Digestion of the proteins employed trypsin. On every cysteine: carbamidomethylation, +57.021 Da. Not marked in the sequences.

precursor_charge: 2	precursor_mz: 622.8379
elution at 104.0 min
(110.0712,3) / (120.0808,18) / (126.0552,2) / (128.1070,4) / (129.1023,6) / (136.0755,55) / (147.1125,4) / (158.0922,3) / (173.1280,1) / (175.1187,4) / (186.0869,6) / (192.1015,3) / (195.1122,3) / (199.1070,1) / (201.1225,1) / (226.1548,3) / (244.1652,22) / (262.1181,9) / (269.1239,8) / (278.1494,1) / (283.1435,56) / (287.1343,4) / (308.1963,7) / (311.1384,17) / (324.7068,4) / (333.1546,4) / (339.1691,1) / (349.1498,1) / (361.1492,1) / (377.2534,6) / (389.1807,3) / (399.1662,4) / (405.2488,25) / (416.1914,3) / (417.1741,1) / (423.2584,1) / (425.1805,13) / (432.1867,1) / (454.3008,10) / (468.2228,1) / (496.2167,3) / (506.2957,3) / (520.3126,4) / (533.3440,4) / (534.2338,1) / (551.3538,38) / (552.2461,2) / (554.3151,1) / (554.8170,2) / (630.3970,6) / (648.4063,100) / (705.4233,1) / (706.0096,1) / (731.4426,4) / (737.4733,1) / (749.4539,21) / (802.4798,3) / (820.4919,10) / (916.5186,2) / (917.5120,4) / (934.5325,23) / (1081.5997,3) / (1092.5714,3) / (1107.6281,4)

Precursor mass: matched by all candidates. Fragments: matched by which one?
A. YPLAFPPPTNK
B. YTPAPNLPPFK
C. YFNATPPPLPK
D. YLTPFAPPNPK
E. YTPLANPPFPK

The answer is C. In terms of matched b and y ions, the counts are 2 for A, 2 for B, 13 for C, 3 for D and 3 for E.

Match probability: 0.99
Peak assignments: 147.1125 [y1] | 244.1652 [y2] | 454.3008 [y4] | 551.3538 [y5] | 648.4063 [y6] | 324.7068 [y6++] | 749.4539 [y7] | 820.4919 [y8] | 934.5325 [y9] | 1081.5997 [y10] | 311.1384 [b2] | 425.1805 [b3] | 496.2167 [b4] | 129.1023 [y1-H2O] | 226.1548 [y2-H2O] | 731.4426 [y7-H2O] | 802.4798 [y8-H2O] | 916.5186 [y9-H2O] | 917.5120 [y9-NH3] | 283.1435 [a2] | 468.2228 [a4] | 158.0922 [internal NA-CO] | 186.0869 [internal NA] | 195.1122 [internal PP] | 199.1070 [internal TP] | 262.1181 [internal FN] | 269.1239 [internal NAT-H2O] | 287.1343 [internal NAT] | 308.1963 [internal PPL] | 333.1546 [internal FNA] | 405.2488 [internal PPPL] | 120.0808 [imm. F] | 136.0755 [imm. Y]